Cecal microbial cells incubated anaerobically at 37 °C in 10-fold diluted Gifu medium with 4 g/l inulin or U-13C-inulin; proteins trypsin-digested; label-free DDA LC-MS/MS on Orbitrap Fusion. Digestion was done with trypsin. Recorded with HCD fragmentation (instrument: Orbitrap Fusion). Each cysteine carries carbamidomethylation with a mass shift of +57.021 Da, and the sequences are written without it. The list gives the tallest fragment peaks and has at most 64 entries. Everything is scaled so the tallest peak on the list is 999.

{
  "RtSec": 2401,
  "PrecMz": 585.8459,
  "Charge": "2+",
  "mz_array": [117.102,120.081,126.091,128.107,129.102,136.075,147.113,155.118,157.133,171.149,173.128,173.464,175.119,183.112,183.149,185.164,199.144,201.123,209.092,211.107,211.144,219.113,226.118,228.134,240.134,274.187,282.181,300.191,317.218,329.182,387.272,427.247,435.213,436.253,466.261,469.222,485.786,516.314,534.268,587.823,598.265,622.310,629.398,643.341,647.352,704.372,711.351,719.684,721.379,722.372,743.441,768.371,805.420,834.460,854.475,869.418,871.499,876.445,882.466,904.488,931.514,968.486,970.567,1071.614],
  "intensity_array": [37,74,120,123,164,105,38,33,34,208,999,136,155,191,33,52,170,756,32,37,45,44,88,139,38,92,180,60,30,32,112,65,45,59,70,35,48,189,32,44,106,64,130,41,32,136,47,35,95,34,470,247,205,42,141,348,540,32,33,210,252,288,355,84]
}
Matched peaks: 175.119 [y1 +R] | 274.187 [y2 +V] | 387.272 [y3 +I] | 516.314 [y4 +E] | 629.398 [y5 +L] | 743.441 [y6 +N] | 871.499 [y7 +Q] | 436.253 [y7^2+] | 970.567 [y8 +V] | 485.786 [y8^2+] | 1071.614 [y9 +T] | 201.123 [b2 +VT] | 300.191 [b3 +V] | 854.475 [y7-NH3] | 427.247 [y7-H2O^2+] | 183.112 [b2-H2O] | 282.181 [b3-H2O] | 173.128 [a2] | 228.134 [int VQ] | 329.182 [int TVQ]
Proposed peptide: VTVQNLEIVR, 99%
Precursor error: +0.4 ppm
Further peaks fit a co-eluting peptide: TVVTGIEM[Oxidation]FR (2+, m/z 584.80): 469.222 [y3] | 598.265 [y4] | 711.351 [y5] | 768.371 [y6] | 869.418 [y7] | 968.486 [y8]